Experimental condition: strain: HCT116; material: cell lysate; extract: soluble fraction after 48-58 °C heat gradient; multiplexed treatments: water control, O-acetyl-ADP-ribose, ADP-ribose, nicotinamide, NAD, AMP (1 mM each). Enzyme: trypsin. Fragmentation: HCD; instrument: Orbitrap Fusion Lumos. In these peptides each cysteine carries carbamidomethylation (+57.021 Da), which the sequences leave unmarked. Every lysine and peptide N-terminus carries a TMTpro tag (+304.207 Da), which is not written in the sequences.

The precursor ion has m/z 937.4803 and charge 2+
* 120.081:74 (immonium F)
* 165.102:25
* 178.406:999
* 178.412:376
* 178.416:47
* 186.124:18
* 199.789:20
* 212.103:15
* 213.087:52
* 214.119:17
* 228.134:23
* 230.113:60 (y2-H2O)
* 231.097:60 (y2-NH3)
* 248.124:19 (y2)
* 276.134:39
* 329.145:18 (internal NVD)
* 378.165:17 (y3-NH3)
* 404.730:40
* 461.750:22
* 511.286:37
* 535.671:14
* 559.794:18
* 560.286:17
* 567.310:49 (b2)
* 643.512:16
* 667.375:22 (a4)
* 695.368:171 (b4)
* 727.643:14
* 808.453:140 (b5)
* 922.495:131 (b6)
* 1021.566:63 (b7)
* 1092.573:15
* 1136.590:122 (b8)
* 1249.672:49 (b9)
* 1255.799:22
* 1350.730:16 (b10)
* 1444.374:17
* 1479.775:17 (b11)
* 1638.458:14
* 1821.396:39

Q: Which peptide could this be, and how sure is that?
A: FDGALNVDLTEFQT (0.99)

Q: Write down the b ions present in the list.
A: b2, b4, b5, b6, b7, b8, b9, b10 and b11.

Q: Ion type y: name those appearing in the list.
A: y2.

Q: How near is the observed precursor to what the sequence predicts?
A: The calculated m/z equals 937.4788; accordingly, the error equals +1.6 ppm.

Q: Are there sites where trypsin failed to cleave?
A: No.